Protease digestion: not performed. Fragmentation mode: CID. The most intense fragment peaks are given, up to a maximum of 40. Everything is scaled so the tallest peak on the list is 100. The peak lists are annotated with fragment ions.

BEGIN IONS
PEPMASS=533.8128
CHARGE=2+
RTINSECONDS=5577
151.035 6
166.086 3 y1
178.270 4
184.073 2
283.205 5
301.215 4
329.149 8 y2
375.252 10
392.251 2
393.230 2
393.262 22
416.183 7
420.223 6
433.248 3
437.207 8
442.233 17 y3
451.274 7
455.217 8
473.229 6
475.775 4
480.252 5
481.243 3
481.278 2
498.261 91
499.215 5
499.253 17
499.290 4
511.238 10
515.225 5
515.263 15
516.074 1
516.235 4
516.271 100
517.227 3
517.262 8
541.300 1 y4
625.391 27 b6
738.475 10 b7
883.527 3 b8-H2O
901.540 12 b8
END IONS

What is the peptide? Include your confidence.
TITPIVLYF
Confidence: highly likely, 85%
Other contenders: TISPIILYF - less likely, 10%
More than one sequence is compatible with the scan.

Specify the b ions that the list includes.
b6, b7 and b8.